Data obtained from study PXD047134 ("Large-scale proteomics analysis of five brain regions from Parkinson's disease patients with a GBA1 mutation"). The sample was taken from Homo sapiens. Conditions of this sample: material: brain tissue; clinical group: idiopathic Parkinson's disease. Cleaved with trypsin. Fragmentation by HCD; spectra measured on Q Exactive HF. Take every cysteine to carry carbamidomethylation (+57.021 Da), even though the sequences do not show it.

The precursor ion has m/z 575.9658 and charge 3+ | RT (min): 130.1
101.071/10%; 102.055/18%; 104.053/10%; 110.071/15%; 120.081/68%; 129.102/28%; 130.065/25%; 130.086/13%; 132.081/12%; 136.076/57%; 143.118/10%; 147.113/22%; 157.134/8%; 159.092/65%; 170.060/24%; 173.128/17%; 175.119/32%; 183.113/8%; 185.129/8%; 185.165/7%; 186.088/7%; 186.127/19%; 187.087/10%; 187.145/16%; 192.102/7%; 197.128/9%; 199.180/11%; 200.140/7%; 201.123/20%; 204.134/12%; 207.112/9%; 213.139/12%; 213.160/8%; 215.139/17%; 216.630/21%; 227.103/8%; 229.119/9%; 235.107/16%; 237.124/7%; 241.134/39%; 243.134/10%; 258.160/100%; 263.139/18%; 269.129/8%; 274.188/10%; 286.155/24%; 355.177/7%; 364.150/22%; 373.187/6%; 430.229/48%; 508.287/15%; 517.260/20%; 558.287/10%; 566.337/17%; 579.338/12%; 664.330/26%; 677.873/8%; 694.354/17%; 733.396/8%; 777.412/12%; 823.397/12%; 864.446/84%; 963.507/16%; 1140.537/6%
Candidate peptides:
1. LTIYNANIEDAGIYR - strong, 90%
Formula: C77H120N20O25 | Theoretical neutral mass: 1724.8733 Da | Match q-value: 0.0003 | Residues whose order the peaks leave open: L1-T2, I3-I8, D10-A11, G12-Y14
Assigned peaks:
  136.076 immonium Y
  175.119 y1+
  102.055 immonium E
  215.139 b2+
  694.354 y6+
  187.145 a2+
  508.287 y4+
  823.397 y7+
  197.128 b2-H2O+